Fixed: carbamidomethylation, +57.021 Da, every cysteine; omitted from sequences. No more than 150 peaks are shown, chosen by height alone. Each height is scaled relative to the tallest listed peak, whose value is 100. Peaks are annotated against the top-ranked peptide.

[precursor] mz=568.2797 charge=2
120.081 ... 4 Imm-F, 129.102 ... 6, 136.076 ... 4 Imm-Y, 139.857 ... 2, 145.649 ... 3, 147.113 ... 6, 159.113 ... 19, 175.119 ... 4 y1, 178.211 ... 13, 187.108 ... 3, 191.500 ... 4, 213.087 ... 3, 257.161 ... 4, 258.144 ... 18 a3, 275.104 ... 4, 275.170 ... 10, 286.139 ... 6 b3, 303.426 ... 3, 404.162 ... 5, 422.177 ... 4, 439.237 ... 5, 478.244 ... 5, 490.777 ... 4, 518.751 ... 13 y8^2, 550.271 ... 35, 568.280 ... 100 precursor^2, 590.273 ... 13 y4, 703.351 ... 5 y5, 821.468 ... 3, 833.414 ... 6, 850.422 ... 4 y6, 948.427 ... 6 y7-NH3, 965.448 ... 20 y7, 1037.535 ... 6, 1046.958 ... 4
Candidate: VADFIDHYR
Estimated confidence: 99%
Alternatives: none close
Chemical formula: C52H74N14O15
Monoisotopic mass: 1134.5458 Da
Backbone bonds with an ion: 6 of 8
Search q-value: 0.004
Observed mass: 1134.545 Da

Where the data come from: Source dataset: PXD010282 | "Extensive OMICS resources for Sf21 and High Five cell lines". The study covers Spodoptera frugiperda and Trichoplusia ni. Sample conditions: strain: High Five; material: cells; extract: tryptic peptides, high pH reversed-phase prefractionated; method: MaxQuant Andromeda peak list, HCD FTMS. The digesting enzyme was trypsin. Fragments with a clear isotope pattern were recalculated as singly charged ions.